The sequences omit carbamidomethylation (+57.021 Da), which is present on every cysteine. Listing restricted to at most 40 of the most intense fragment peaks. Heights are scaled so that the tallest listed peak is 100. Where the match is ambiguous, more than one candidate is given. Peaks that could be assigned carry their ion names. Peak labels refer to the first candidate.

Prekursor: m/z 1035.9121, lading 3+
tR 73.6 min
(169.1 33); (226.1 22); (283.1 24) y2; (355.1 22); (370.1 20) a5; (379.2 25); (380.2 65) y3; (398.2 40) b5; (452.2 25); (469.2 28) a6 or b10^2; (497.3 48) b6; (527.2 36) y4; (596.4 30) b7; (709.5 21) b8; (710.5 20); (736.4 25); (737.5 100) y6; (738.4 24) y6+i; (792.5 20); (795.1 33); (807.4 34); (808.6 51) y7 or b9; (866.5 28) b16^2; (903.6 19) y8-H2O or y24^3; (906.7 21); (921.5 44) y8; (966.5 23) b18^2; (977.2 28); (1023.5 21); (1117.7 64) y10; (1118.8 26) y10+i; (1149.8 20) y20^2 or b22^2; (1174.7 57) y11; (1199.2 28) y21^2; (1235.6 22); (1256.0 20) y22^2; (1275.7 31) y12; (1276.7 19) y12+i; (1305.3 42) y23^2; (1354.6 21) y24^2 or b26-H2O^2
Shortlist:
  SGGPVVVLVQLER[+10.0083]EEEVTGPVIAPLFPQK[+8.0142] (prob. 99%)
Elemental formula: C129[13C]12H231N29[15N]6O42
Calculated mass: 3104.7241 Da
Precursor error: -3.1 ppm
Explained intensity: 73%
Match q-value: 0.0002
Protein: U5 small nuclear ribonucleoprotein 200 kDa helicase (SNRNP200, O75643)
Location: 2031-2059
Taxon: Homo sapiens
Order not fixed by the main ion series: S1-V5, V9-E16, P20-V21, I22-A23, P24-L25, Q28-K29

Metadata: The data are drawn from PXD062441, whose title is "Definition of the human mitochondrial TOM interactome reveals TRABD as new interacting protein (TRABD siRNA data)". The sample was sourced from Homo sapiens. Sample details: strain: HEK293 Flp-In T-REx; material: whole cell lysate; medium: SILAC DMEM high glucose with 10% dialyzed FBS; time: 72 h after siRNA transfection; silac mix: TRABD siRNA versus non-targeting siRNA. Proteins were digested with trypsin. The peptide ions were fragmented by HCD; the mass spectrometer was Orbitrap Ascend. Fragment tolerance: 0.5 m/z.